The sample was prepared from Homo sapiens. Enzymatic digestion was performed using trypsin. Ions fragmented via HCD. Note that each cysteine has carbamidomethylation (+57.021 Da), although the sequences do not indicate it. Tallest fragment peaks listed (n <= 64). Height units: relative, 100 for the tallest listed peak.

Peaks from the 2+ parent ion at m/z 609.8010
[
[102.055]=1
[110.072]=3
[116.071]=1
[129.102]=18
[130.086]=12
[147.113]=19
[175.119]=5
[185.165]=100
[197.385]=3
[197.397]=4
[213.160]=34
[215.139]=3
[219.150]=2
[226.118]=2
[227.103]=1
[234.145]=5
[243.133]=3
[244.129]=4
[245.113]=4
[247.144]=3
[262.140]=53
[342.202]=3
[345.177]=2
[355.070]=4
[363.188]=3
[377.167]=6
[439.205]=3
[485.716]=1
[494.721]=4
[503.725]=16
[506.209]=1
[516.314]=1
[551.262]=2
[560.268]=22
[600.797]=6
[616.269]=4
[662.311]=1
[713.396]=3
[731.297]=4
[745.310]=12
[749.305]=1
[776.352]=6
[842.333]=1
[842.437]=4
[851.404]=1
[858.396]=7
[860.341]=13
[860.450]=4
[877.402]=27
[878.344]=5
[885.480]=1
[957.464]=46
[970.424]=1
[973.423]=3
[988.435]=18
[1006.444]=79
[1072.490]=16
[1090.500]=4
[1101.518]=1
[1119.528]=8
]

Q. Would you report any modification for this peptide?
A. Yes, deamidation on N8.

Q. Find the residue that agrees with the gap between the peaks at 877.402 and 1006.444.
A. The spacing comes out at 129.042. That corresponds to glutamate (E), residue mass 129.043.

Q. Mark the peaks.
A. [(147.113, "y_1"), (262.140, "y_2"), (377.167, "y_3"), (506.209, "y_4"), (662.311, "y_5"), (776.352, "y_6"), (877.402, "y_7"), (439.205, "y_7²⁺"), (1006.444, "y_8"), (503.725, "y_8²⁺"), (1119.528, "y_9"), (560.268, "y_9²⁺"), (213.160, "b_2"), (342.202, "b_3"), (713.396, "b_6"), (842.437, "b_7"), (957.464, "b_8"), (1072.490, "b_9"), (129.102, "y_1-H2O"), (130.086, "y_1-NH3"), (244.129, "y_2-H2O"), (245.113, "y_2-NH3"), (988.435, "y_8-H2O"), (494.721, "y_8-H2O²⁺"), (1101.518, "y_9-H2O"), (551.262, "y_9-H2O²⁺"), (185.165, "a_2"), (600.797, "precursor-H2O²⁺"), (215.139, "IE-CO internal"), (243.133, "IE internal"), (102.055, "immonium E")]

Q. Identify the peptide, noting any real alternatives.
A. VIETNREN(+0.98)DK (near certain)

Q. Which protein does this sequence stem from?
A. Desmoplakin (DSP, P15924), residues 654 to 663.

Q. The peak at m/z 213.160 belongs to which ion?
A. m/z 213.160 is identified as b_2, representing the first 2 residues (VI), charge 1+.

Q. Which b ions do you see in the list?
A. b2, b3, b6, b7, b8 and b9.

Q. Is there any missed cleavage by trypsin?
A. 1 (after R6).